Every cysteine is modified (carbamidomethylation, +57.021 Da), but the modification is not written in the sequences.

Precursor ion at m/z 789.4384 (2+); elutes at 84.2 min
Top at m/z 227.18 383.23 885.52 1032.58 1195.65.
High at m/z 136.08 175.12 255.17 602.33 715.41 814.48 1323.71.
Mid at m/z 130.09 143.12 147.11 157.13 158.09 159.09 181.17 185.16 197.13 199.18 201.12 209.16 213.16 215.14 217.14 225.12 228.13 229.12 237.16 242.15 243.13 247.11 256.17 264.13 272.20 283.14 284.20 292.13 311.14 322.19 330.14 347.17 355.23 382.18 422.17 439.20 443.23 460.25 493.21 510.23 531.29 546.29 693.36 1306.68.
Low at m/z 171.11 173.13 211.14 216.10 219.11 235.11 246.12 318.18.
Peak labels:
y1 175.12
y3 347.17
y4 460.25
y5 531.29
y6 602.33
y7 715.41
y8 814.48
y9 885.52
y10 1032.58
y11 1195.65
y12 1323.71
b2 255.17
b3 383.23
b4 546.29
b5 693.36
y1-NH3 158.09
y3-NH3 330.14
y4-NH3 443.23
y12-NH3 1306.68
b2-H2O 237.16
a2 227.18
a3 355.23
int. AV-CO 143.12
int. AV 171.11
int. VI-CO 185.16
int. VI 213.16
int. FA 219.11
int. IQ 242.15
int. IAA 256.17
int. QY-CO 264.13
int. YF-CO 283.14
int. AVI 284.20
int. QY 292.13
int. YF 311.14
int. FAV 318.18
int. YFA 382.18
int. QYF 439.20
int. QYFA 510.23
Y immonium 136.08
Likeliest peptide: (ac)-VIQYFAVIAAIGDR
ID confidence: high, 99%
Modified residues: acetylation on the N-terminus
Formula: C74H116N18O20
Backbone bonds with an ion: 11 of 13
Protein: Myosin-7 (MYH7, P12883)
Observed mass: 1576.862 Da
Residues the ladder does not order: V1-I2, G12-D13

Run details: This sample is of Homo sapiens origin. Conditions of this sample: clinical group: histologically normal; time: fetal; material: heart; extract: SDS-PAGE gel protein fractionation; method: gel fractionation, LTQ Orbitrap Velos; fraction: 05. Proteins were cut into peptides with trypsin. The fragmentation method was HCD.